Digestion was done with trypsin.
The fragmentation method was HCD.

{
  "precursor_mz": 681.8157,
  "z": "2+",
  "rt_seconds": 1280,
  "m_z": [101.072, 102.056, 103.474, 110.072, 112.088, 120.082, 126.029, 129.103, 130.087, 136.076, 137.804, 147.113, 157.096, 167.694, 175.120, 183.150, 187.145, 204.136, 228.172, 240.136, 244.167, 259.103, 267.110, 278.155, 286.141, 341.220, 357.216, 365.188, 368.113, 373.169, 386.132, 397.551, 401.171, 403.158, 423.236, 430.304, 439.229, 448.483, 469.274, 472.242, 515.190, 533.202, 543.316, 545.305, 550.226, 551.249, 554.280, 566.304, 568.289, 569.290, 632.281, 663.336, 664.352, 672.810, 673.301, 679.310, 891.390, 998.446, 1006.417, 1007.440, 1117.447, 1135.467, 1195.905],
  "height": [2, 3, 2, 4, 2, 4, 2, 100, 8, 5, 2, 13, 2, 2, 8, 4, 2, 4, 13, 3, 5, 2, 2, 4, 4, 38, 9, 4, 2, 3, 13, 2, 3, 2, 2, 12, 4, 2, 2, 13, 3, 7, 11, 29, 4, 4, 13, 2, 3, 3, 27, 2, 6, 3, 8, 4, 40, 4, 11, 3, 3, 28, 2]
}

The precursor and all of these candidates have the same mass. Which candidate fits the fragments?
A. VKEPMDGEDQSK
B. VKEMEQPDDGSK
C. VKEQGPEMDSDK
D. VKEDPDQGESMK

Answer: D
Matched b and y ions per candidate: 6 for A, 6 for B, 7 for C and 14 for D.

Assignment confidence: 99%
Ions assigned:
* 101.072 = imm Q
* 102.056 = imm E
* 129.103 = y1-H2O
* 130.087 = y1-NH3
* 147.113 = y1
* 228.172 = b2
* 278.155 = y2
* 357.216 = b3
* 365.188 = y3
* 472.242 = b4
* 551.249 = y5
* 569.290 = b5
* 632.281 = y11²⁺
* 672.810 = precursor-H2O²⁺
* 673.301 = precursor-NH3²⁺
* 679.310 = y6
* 891.390 = y8
* 998.446 = b9
* 1006.417 = y9
* 1117.447 = y10-H2O
* 1135.467 = y10